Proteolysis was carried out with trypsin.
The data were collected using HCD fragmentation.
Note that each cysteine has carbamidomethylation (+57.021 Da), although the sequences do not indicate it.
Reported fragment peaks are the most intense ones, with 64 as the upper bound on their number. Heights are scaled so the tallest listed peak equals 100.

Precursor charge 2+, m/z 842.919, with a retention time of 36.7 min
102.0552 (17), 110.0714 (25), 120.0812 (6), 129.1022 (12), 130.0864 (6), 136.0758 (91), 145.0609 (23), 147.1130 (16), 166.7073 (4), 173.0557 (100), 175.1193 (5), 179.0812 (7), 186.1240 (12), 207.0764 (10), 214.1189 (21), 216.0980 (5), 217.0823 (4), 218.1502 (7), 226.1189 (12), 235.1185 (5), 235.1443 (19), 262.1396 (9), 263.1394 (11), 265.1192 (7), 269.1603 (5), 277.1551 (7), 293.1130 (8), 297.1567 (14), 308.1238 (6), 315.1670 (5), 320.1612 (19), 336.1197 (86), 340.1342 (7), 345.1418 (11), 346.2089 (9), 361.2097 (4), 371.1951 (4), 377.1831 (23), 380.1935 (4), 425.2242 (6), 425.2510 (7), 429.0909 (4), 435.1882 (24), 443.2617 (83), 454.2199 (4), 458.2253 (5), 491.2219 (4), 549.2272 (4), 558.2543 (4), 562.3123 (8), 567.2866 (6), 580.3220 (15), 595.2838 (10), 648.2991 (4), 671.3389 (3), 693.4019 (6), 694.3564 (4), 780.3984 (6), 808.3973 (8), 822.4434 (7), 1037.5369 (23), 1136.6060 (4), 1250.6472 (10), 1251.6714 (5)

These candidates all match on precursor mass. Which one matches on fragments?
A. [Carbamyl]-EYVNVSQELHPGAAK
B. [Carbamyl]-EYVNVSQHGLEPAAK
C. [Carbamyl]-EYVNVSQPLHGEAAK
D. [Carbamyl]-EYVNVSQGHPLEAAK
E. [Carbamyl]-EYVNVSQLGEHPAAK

Which one? A, [Carbamyl]-EYVNVSQELHPGAAK.

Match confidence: confident, 99%
Fragment annotation: {"imm. E": 102.06, "imm. H": 110.07, "y1-H2O": 129.10, "y1-NH3": 130.09, "imm. Y": 136.08, "a1": 145.06, "y1": 147.11, "b1": 173.06, "int. VN-CO": 186.12, "int. VN": 214.12, "int. SQ": 216.10, "y2": 218.15, "int. PGA": 226.12, "int. HP": 235.12, "int. YV-CO": 235.14, "int. YV": 263.14, "int. PGAA": 297.16, "a2": 308.12, "int. VSQ": 315.17, "b2": 336.12, "int. SQE": 345.14, "y4": 346.21, "int. QEL": 371.20, "int. YVN": 377.18, "int. ELH": 380.19, "b3": 435.19, "y5": 443.26, "int. SQEL": 458.23, "b4": 549.23, "y6": 580.32, "b5": 648.30, "y7": 693.40, "y8": 822.44, "y10": 1037.54, "y11": 1136.61, "y12": 1250.65}